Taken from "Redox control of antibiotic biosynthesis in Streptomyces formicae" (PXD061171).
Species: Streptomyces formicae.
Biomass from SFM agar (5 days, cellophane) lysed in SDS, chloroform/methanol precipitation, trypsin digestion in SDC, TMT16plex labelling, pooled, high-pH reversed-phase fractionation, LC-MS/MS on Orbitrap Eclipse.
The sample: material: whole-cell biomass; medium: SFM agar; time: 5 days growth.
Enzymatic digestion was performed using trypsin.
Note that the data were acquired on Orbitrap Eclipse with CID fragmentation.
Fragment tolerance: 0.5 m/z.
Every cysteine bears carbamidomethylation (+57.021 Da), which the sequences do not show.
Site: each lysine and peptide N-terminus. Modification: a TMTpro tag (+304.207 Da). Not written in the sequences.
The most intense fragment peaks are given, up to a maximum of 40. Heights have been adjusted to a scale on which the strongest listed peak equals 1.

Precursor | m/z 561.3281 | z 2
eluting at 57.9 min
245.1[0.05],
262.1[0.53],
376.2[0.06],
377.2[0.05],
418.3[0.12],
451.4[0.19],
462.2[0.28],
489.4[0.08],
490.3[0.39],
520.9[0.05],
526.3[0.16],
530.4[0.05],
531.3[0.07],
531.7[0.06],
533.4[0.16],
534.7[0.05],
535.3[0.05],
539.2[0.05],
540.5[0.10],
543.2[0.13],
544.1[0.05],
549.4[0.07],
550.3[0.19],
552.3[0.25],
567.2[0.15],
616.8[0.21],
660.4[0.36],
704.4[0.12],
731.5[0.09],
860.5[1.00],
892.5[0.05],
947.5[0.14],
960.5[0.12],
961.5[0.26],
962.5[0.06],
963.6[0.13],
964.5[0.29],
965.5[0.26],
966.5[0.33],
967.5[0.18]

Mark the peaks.
m/z 262.1: y2 +SR
m/z 462.2: y4 +AE
m/z 704.4: y6 +LE
m/z 418.3: b1 +L
m/z 531.3: b2 +L
m/z 660.4: b3 +E
m/z 731.5: b4 +A
m/z 860.5: b5 +E
m/z 947.5: b6 +S
m/z 245.1: y2-NH3
m/z 552.3: prec-H2O++

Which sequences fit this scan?
LLEAESR
Estimated probability: 99%

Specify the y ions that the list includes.
y2, y4 and y6.